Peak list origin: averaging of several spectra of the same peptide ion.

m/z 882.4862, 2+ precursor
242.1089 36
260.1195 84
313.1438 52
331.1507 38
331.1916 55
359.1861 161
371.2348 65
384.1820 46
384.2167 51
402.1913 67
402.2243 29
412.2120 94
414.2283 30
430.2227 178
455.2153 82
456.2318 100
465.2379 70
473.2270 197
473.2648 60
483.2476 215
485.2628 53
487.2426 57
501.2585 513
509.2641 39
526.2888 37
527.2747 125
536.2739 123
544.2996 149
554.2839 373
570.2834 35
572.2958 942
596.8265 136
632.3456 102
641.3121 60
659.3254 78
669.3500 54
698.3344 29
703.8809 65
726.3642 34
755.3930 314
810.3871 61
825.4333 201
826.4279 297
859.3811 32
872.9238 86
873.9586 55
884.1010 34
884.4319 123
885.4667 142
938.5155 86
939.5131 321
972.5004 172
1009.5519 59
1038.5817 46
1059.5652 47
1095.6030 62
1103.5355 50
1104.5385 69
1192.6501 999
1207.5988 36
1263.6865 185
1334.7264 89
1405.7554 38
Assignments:
* 242.1089 = b3-H2O
* 260.1195 = b3
* 331.1916 = a4
* 359.1861 = b4
* 371.2348 = y3
* 402.2243 = a5
* 412.2120 = b5-H2O
* 430.2227 = b5
* 473.2648 = a6
* 483.2476 = b6-H2O
* 501.2585 = b6
* 526.2888 = y5-NH3
* 544.2996 = a7
* 554.2839 = b7-H2O
* 572.2958 = b7
* 596.8265 = y12++
* 632.3456 = y13++
* 641.3121 = y6-NH3
* 669.3500 = b8
* 726.3642 = b9
* 755.3930 = y7
* 825.4333 = b10
* 826.4279 = y8
* 873.9586 = p-NH3++
* 938.5155 = b11
* 939.5131 = y9
* 1009.5519 = b12
* 1038.5817 = y10
* 1095.6030 = y11
* 1192.6501 = y12
* 1263.6865 = y13
* 1334.7264 = y14
* 1405.7554 = y15
Sequences that fit: {"STAVAAAPGVLAPDATPVR": 0.99}
Modified residues: none
Chemical formula: C77H130N22O25
Calculated monoisotopic mass: 1762.9577 Da
Explained intensity: 74%
Bond coverage: 11 of 18

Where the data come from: Organism(s): Zea mays. The fragments were produced by CID.